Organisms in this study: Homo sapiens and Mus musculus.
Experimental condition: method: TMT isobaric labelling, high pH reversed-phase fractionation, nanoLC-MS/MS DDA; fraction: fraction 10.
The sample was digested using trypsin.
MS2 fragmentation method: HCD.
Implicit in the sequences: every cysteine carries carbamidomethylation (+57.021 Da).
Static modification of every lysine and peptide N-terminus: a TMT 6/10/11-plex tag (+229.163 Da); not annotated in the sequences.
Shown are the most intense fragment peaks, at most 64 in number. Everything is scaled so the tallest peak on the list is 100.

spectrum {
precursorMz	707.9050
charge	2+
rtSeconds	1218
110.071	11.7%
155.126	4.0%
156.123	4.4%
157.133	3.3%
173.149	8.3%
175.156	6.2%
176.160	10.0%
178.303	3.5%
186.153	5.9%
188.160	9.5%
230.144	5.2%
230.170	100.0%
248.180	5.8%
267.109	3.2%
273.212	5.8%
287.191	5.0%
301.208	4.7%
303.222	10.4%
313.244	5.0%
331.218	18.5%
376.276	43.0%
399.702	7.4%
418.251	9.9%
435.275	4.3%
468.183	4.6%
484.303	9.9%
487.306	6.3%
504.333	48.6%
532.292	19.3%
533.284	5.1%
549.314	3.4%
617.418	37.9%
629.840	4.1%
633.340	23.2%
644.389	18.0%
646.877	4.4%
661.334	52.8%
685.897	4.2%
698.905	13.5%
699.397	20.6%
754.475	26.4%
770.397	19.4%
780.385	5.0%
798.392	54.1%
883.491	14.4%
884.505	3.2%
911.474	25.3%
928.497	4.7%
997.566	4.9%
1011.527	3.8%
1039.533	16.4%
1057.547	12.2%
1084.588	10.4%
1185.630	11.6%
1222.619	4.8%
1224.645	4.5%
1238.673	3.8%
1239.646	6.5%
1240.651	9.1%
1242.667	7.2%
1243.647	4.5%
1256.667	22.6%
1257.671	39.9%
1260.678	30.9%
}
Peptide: TSNEHLQK - 0.99
Modifications: only the fixed ones | Chemical formula: C55[13C]8H105N15[15N]2O19 | Theoretical neutral mass: 1413.7982 Da | Bond coverage: 7 of 7
Identified fragments: y1 (376.28), y2 (504.33), y3 (617.42), y4 (754.48), y6 (997.57), y7 (1084.59), b1 (331.22), b2 (418.25), b3 (532.29), b4 (661.33), b5 (798.39), b5++ (399.70), b6 (911.47), b7 (1039.53), y2-NH3 (487.31), b5-H2O (780.39), a1 (303.22), a4 (633.34), a5 (770.40), p-H2O++ (698.91), p-NH3++ (699.40), EH internal (267.11), SNEH internal (468.18), immonium H (110.07), cleaved tag (230.17)